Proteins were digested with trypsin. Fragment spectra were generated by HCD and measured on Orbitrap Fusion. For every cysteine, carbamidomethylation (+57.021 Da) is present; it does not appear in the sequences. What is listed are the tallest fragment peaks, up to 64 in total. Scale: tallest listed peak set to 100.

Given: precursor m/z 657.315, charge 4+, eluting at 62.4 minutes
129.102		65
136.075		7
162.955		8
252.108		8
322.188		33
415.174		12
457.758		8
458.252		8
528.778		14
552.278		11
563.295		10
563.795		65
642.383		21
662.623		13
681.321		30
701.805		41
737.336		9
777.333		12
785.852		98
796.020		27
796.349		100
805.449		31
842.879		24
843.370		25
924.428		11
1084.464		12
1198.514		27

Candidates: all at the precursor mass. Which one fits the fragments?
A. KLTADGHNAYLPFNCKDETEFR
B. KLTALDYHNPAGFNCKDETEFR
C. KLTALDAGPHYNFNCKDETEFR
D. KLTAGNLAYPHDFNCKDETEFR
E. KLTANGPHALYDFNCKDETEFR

Pick B, KLTALDYHNPAGFNCKDETEFR.

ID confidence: firm
Annotated peaks:
136.08: Y immonium
252.11: int. HN
322.19: y2
415.17: int. YHN
528.78: b9^2
552.28: y4
642.38: b6
681.32: y5
701.81: y11^2
737.34: y12^2
777.33: y13-17^2
785.85: y13^2
796.35: y6
805.45: b7
842.88: y14^2
1084.46: y8
1198.51: y9